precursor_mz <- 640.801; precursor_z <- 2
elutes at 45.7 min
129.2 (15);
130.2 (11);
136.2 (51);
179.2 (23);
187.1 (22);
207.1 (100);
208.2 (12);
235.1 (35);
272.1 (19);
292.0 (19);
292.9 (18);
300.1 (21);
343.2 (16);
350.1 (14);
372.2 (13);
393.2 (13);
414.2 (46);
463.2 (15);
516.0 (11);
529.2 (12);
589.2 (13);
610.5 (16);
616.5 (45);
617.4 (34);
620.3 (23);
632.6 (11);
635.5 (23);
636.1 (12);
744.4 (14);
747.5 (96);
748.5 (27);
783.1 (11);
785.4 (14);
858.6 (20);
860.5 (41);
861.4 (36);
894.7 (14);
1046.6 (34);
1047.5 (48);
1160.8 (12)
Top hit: AYGELMSDAAPR
Match probability: 0.99
Chemical formula: C54H85N15O19S
Labelled peaks:
mz,ion
272.1,y2
343.2,y3
414.2,y4
529.2,y5
616.5,y6
747.5,y7
860.5,y8
1046.6,y10
235.1,b2
292.0,b3
207.1,a2
393.2,a4
632.6,prec-NH3++
136.2,immonium Y
748.5,y7 isotope

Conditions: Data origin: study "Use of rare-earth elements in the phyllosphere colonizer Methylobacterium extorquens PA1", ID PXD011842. Species: Methylorubrum extorquens PA1. The sample: strain: PA1; material: bacterial cells; setting: in planta (Arabidopsis thaliana phyllosphere). Enzymatic digestion was performed using trypsin. Which instrument and fragmentation? Orbitrap Fusion and HCD. Fragment m/z values are accurate only to about 0.5.